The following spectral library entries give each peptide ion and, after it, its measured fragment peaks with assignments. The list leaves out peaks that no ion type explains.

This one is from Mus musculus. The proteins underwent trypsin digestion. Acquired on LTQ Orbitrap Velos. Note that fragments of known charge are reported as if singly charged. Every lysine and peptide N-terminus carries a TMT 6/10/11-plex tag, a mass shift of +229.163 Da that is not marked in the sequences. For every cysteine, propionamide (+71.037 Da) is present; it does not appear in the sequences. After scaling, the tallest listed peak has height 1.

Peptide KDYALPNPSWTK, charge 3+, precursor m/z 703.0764
159.095 [0.04] imm. W
212.107 [0.17] int(PN)
230.175 [0.10] cleaved tag
351.736 [0.15] b2++
376.283 [0.11] y1
433.270 [0.05] b3++
477.331 [0.31] y2
586.347 [0.04] y8++
663.413 [0.24] y3
722.927 [0.05] b9++
750.450 [0.17] y4
847.501 [0.74] y5
865.534 [0.04] b3
936.572 [0.43] b4
961.548 [0.06] y6
1021.660 [0.18] a5
1049.657 [1.00] b5
1058.603 [0.42] y7
1146.718 [0.03] b6
1260.756 [0.51] b7
2107.252 [0.56] p
Estimated probability: 99%

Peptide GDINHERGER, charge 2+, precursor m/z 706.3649
110.071 [0.11] imm. H
112.087 [0.10] imm. R-NH3
157.109 [0.03] y1-H2O
175.119 [0.47] y1
230.170 [0.18] cleaved tag
287.191 [0.07] b1
343.172 [0.03] y3-H2O
361.183 [0.12] y3
383.713 [0.03] b5++
402.219 [0.46] b2
448.235 [0.03] b6++
497.241 [0.04] y8-NH3++
500.259 [0.06] y4-NH3
515.302 [0.06] b3
517.283 [0.10] y4
517.765 [0.08] b7-NH3++
526.278 [0.08] b7++
610.803 [0.05] b9-NH3++
629.353 [0.23] b4
646.316 [0.04] y5
697.360 [0.22] p-H2O++
738.412 [0.05] a5
766.407 [0.10] b5
783.392 [0.04] y6
867.448 [0.04] a6
880.405 [0.10] y7-NH3
895.453 [0.15] b6
993.485 [0.15] y8-NH3
1010.513 [0.24] y8
1209.612 [0.23] a9
1220.566 [0.06] b9-NH3
1237.607 [0.15] b9
1411.725 [1.00] p
Estimated probability: 99%